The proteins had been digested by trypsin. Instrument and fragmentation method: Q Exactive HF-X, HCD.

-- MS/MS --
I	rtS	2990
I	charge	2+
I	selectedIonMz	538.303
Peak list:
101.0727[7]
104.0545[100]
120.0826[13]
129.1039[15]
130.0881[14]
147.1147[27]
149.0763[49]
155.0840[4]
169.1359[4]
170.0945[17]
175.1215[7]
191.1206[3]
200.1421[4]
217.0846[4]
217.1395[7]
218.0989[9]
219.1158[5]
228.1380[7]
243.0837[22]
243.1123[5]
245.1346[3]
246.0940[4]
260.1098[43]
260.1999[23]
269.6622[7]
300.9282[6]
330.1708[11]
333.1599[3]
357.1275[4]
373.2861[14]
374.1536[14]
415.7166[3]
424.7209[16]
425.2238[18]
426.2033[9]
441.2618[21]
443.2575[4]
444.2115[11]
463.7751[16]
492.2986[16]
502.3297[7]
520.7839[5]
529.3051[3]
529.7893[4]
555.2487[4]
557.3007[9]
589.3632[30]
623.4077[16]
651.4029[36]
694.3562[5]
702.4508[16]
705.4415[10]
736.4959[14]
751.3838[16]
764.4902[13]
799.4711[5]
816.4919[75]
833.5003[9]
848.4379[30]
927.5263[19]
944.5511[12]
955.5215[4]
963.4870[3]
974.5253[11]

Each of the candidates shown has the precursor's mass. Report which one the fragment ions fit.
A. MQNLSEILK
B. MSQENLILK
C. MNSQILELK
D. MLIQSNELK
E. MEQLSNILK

A = MQNLSEILK. b and y ion matches: 10 for A, 4 for B, 5 for C, 4 for D and 4 for E.

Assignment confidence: very strong, 99%
Matched peaks: imm. Q = 101.0727, imm. M = 104.0545, y1-H2O = 129.1039, y1-NH3 = 130.0881, y1 = 147.1147, internal NL-CO = 200.1421, internal SE = 217.0846, internal NL = 228.1380, b2-NH3 = 243.0837, internal QN = 243.1123, b2 = 260.1098, y2 = 260.1999, internal LSE = 330.1708, b3-NH3 = 357.1275, y3 = 373.2861, b3 = 374.1536, internal LSEI = 443.2575, internal NLSE = 444.2115, y8-H2O++ = 463.7751, y4 = 502.3297, prec-NH3++ = 529.7893, y5 = 589.3632, y6 = 702.4508, y7-NH3 = 799.4711, y7 = 816.4919, y8-NH3 = 927.5263, y8 = 944.5511